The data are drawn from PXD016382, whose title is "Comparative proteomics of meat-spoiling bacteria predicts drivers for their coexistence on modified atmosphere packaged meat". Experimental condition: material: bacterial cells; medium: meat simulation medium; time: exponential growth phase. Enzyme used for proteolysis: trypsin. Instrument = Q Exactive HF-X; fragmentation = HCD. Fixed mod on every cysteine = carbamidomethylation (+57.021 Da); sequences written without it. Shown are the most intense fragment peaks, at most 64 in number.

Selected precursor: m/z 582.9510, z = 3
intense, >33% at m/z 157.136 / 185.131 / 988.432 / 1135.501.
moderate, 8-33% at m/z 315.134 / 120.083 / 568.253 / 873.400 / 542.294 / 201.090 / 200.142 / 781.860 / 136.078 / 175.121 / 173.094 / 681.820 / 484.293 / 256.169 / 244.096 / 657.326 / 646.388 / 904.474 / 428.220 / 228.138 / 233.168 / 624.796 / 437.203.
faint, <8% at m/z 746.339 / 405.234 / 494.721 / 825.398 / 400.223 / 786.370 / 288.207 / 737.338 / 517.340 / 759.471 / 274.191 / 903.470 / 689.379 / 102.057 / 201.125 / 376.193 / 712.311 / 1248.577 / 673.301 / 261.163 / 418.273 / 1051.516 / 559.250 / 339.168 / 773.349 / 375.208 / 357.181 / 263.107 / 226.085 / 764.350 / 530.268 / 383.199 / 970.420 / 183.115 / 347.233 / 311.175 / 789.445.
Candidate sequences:
- ALAENLFDSEDHMVR 99%
Modified residues: none | Formula: C74H115N21O26S | Precursor mass error: +15.4 ppm | Explained intensity: 83% | Bonds covered: 13 of 14 | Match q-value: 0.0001 | From protein: Chaperone protein ClpB (clpB, A0A5F0MCG8) | Residues: 623-637 | Protein's organism: Carnobacterium divergens | Neutral mass: 1745.831 Da | Order not shown by the fragments: A1-L2
Fragment annotation: imm(E) 102.057, imm(F) 120.083, a(2) 157.136, internal AE-CO 173.094, y(1) 175.121, b(2) 185.131, internal NL-CO 200.142, internal AE 201.090, internal EN-H2O 226.085, internal NL 228.138, internal LF-CO 233.168, internal EN 244.096, b(3) 256.169, internal LF 261.163, internal FD 263.107, y(2) 274.191, internal AEN 315.134, internal ENL-H2O 339.168, internal ENL 357.181, internal NLF 375.208, internal LFD 376.193, y(3) 405.234, internal LAEN 428.220, y(7)(2+) 437.203, y(8)(2+) 494.721, y(4) 542.294, y(9)-H2O(2+) 559.250, y(9)(2+) 568.253, y(10)(2+) 624.796, y(5) 657.326, y(11)-NH3(2+) 673.301, y(11)(2+) 681.820, y(12)-H2O(2+) 737.338, y(12)(2+) 746.339, y(13)-NH3(2+) 773.349, y(13)(2+) 781.860, y(6) 786.370, y(7) 873.400, y(8)-H2O 970.420, y(8) 988.432, y(9) 1135.501, y(10) 1248.577